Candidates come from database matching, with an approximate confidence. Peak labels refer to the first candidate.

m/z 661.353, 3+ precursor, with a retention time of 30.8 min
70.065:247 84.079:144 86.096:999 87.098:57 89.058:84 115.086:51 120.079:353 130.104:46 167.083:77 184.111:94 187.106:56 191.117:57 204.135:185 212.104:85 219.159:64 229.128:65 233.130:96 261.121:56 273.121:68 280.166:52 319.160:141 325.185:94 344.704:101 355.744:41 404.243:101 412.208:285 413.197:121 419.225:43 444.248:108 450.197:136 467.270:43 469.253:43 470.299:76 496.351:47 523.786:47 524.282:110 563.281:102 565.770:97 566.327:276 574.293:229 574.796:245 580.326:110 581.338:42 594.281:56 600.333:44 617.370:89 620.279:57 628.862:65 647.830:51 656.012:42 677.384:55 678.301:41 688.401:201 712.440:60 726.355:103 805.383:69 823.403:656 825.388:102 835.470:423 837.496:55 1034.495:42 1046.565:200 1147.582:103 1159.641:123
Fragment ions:
| m/z | ion |
|---|---|
| 86.10 | imm L/I |
| 823.40 | y7 |
| 835.47 | b7 |
| 120.08 | imm F |
| 412.21 | y7++ |
| 70.07 | imm P |
| 574.80 | y10++ isotope |
| 574.29 | y10++ |
| 688.40 | b6 |
| 1046.57 | b9 |
| 204.14 | y2 |
| 319.16 | y3 |
| 450.20 | y4 |
| 1159.64 | b10 |
| 580.33 | b10++ |
| 1147.58 | y10 |
| 726.36 | y6 |
| 563.28 | y5 |
| 344.70 | b6++ |
| 565.77 | y10-NH3++ |
| 233.13 | int(PY-CO) |
| 325.19 | int(PNL) |
| 617.37 | b5 |
| 212.10 | int(PN) |
| 470.30 | int(KLDL) |
| 805.38 | y7-H2O |
| 628.86 | b11++ |
| 620.28 | int(PYLMD) |
| 87.10 | imm L/I isotope |
| 261.12 | int(PY) |
| 187.11 | y2-NH3 |
| 647.83 | y11++ |
| 523.79 | b9++ |
| 600.33 | b5-NH3 |
Peptide candidates:
1) FKLDLAFPNLPYLMDGK	near certain, 99%
PTMs: none
Calculated monoisotopic mass: 1981.0383 Da
Share of listed intensity explained: 73%
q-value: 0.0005
Observed mass: 1981.037 Da
Order not shown by the fragments: F1-L5, P8-N9, G16-K17

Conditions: Source organism: Equus caballus. Sample conditions: material: spermatozoa; method: reversed-phase UHPLC, positive ESI, Q-TOF, auto MS/MS, label-free. Protease for the digest: trypsin. Ions fragmented via CID.